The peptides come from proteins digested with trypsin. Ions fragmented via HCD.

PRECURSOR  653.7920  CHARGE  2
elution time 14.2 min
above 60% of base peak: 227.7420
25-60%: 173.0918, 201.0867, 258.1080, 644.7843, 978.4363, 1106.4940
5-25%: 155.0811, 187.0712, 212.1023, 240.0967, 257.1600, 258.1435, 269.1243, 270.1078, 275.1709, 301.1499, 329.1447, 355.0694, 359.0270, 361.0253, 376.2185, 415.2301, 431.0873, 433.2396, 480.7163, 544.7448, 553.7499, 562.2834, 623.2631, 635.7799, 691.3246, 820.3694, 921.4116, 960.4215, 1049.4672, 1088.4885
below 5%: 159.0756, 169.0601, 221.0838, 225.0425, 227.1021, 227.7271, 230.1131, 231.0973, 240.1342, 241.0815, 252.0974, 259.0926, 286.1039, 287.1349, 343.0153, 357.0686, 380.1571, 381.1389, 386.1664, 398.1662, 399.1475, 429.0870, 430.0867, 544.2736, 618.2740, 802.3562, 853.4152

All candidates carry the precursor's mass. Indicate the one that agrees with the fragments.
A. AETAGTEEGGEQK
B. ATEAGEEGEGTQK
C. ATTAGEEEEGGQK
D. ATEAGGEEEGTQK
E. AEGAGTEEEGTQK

E: AEGAGTEEEGTQK.

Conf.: 99%
Fragment assignments: 159.0756 is internal GT, 169.0601 is internal EG-H2O, 173.0918 is a2, 187.0712 is internal EG, 201.0867 is b2, 230.1131 is a3, 231.0973 is internal TE, 240.0967 is b3-H2O, 241.0815 is internal EE-H2O, 257.1600 is y2-H2O, 258.1080 is b3, 258.1435 is y2-NH3, 259.0926 is internal EE, 269.1243 is internal GTQ-H2O, 275.1709 is y2, 287.1349 is internal GTQ, 301.1499 is a4, 329.1447 is b4, 376.2185 is y3, 386.1664 is b5, 415.2301 is y4-H2O, 433.2396 is y4, 480.7163 is y9-H2O 2+, 544.2736 is y5-H2O, 544.7448 is y11-H2O 2+, 553.7499 is y11 2+, 562.2834 is y5, 618.2740 is y12 2+, 644.7843 is precursor-H2O 2+, 691.3246 is y6, 802.3562 is y7-H2O, 820.3694 is y7, 921.4116 is y8, 960.4215 is y9-H2O, 978.4363 is y9, 1049.4672 is y10, 1088.4885 is y11-H2O, 1106.4940 is y11